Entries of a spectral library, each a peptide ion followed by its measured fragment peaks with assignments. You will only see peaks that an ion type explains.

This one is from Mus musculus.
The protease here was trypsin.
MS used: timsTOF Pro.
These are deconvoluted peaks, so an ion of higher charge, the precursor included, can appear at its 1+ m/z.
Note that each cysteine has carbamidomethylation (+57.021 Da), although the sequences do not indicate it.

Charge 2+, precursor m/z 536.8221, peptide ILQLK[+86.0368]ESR
mz[846.469] = 999 y6+, mz[1072.638] = 912 prec+, mz[718.410] = 506 y5+, mz[959.552] = 283 y7+, mz[605.325] = 258 y4+, mz[829.447] = 129 y6-NH3+,
mz[355.233] = 90 b3+, mz[468.318] = 36 b4+, mz[682.452] = 34 b5+, mz[414.732] = 25 y6-H2O++, mz[941.538] = 24 y7-H2O+, mz[811.492] = 22 b6+,
mz[828.453] = 18 y6-H2O+, mz[654.456] = 16 a5+, mz[569.367] = 14 int(LQLK[+86.0368])
Confidence: probable, 90%

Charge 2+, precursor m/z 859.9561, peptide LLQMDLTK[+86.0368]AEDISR
mz[1718.908] = 999 prec+, mz[1492.738] = 178 y12+, mz[690.345] = 163 y6+, mz[1005.525] = 130 y8+, mz[1233.632] = 71 y10+, mz[904.474] = 71 y7+,
mz[1364.676] = 53 y11+, mz[714.383] = 51 b6+, mz[1474.722] = 50 y12-H2O+, mz[619.306] = 50 y5+, mz[490.263] = 48 y4+, mz[601.301] = 47 b5+,
mz[355.236] = 42 b3+, mz[1029.573] = 41 b8+, mz[1118.606] = 34 y9+, mz[515.284] = 29 b8++, mz[815.430] = 28 b7+, mz[1011.559] = 26 b8-H2O+,
mz[1100.608] = 18 b9+, mz[262.150] = 12 y2+, mz[686.395] = 12 a6+, mz[488.222] = 12 int(LQMD)
Confidence: probable, 90%